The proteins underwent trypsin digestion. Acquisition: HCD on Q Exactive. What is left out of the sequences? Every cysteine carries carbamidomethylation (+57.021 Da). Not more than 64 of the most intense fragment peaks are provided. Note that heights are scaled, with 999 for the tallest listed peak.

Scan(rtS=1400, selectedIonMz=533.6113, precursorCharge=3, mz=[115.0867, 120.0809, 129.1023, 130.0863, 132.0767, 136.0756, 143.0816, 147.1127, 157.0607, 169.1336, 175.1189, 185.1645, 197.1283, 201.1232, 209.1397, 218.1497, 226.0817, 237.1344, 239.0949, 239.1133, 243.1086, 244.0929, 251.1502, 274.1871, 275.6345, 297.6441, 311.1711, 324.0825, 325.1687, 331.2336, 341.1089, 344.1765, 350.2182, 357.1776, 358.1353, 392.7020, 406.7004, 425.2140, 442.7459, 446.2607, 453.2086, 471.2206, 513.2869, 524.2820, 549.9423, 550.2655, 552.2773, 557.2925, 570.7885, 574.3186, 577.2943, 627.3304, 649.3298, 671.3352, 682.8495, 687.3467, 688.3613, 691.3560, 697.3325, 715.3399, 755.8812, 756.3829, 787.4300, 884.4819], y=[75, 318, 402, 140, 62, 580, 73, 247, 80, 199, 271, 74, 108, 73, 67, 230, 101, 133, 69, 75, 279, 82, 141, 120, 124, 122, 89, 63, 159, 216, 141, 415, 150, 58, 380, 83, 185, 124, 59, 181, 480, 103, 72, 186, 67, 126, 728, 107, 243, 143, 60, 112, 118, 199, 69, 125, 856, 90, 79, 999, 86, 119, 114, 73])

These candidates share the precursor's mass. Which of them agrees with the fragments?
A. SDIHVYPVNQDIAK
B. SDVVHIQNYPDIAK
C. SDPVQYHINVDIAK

A: SDIHVYPVNQDIAK.

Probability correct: 0.99
Explained peaks: {"y(1)-H2O": 129.1023, "y(1)-NH3": 130.0863, "Y immonium": 136.0756, "y(1)": 147.1127, "internal-PV-CO": 169.1336, "internal-PV": 197.1283, "y(2)-NH3": 201.1232, "internal-HV-CO": 209.1397, "y(2)": 218.1497, "internal-HV": 237.1344, "internal-NQ": 243.1086, "internal-QD": 244.0929, "internal-IH": 251.1502, "internal-PVN": 311.1711, "y(3)": 331.2336, "internal-IHV": 350.2182, "internal-QDI": 357.1776, "internal-NQD": 358.1353, "b(7)^2": 406.7004, "a(4)": 425.2140, "y(8)^2": 442.7459, "y(4)": 446.2607, "b(4)": 453.2086, "internal-NQDI": 471.2206, "y(9)^2": 524.2820, "b(5)": 552.2773, "y(5)-NH3": 557.2925, "y(5)": 574.3186, "y(6)-NH3": 671.3352, "a(6)": 687.3467, "y(6)": 688.3613, "b(6)-H2O": 697.3325, "b(6)": 715.3399, "y(7)": 787.4300, "y(8)": 884.4819}